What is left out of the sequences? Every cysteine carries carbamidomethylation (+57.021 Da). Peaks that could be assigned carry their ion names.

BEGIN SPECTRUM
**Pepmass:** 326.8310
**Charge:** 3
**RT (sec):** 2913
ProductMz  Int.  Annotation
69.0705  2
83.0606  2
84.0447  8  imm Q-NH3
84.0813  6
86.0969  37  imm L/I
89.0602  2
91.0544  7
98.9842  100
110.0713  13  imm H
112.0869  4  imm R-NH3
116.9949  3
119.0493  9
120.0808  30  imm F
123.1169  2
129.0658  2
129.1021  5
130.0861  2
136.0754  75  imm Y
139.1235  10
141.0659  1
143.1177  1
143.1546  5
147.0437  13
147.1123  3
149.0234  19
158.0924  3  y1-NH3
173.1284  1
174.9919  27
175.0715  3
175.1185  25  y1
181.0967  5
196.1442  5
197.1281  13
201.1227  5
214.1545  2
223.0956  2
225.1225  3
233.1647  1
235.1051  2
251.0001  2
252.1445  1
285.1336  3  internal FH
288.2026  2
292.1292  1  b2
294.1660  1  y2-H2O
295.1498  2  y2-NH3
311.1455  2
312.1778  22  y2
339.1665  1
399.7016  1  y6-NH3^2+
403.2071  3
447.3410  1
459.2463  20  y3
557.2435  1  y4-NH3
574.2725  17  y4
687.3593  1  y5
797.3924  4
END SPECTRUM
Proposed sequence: YQLDFHR, 0.99
Mods: none
Calculated monoisotopic mass: 977.4719 Da
Explained intensity: 49%
Bond coverage: 5 of 6
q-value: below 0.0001
Species: Schistosoma mansoni
Neutral mass: 977.471 Da
Order not fixed by the main ion series: Y1-Q2

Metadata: Biological source: Schistosoma mansoni. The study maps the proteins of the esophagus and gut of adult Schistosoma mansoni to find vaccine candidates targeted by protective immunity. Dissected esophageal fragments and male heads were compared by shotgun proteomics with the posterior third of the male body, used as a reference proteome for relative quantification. The protease used was trypsin.